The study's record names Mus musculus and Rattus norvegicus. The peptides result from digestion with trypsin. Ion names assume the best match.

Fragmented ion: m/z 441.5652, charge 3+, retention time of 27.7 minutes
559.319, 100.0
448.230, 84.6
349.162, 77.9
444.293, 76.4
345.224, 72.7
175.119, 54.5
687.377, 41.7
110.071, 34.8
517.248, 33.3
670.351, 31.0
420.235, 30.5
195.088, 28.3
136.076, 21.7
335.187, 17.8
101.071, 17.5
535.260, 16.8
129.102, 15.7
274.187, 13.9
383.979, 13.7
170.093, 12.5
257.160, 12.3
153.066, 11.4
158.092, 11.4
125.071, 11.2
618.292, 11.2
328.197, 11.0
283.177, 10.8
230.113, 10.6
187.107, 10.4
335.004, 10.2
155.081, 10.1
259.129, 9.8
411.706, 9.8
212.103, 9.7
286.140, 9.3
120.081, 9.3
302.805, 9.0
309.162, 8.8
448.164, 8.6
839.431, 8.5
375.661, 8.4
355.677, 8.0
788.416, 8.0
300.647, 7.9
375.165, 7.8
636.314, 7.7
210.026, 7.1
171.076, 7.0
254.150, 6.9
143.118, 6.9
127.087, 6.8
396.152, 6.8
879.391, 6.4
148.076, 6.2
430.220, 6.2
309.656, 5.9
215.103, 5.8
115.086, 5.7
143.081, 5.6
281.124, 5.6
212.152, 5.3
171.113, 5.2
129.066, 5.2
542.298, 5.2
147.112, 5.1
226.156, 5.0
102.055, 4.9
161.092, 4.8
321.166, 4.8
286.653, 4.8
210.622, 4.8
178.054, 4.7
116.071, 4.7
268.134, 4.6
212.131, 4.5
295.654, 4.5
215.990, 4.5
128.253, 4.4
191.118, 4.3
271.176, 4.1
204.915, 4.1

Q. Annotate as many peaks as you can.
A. 559.319 y(5), 448.230 b(5), 349.162 b(4), 444.293 y(4), 345.224 y(3), 175.119 y(1), 687.377 y(6), 110.071 imm. H, 517.248 b(6)-H2O, 670.351 y(6)-NH3, 420.235 a(5), 195.088 b(2), 335.187 y(6)-H2O²⁺, 101.071 imm. Q, 535.260 b(6), 274.187 y(2), 257.160 y(2)-NH3, 158.092 y(1)-NH3, 618.292 b(7)-H2O, 328.197 y(3)-NH3, 230.113 int(TQ), 187.107 int(VS), 155.081 int(GP), 259.129 b(6)-H2O²⁺, 212.103 int(GPG), 286.140 int(DVA), 788.416 y(7), 636.314 b(7), 254.150 int(PGV), 143.118 int(VA-CO), 127.087 int(GP-CO), 879.391 b(9), 430.220 b(5)-H2O, 309.656 b(7)-H2O²⁺, 215.103 int(DV), 171.113 int(VA), 542.298 y(5)-NH3, 321.166 a(4), 268.134 b(6)²⁺

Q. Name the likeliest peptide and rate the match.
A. HGPGVSTQDVAVR, probability 99%

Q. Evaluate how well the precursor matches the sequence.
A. The calculated value is m/z 441.5652, and the resulting error is -0.1 ppm.

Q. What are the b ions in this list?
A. b2, b4, b5, b6, b7 and b9.

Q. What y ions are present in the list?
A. y1, y2, y3, y4, y5, y6 and y7.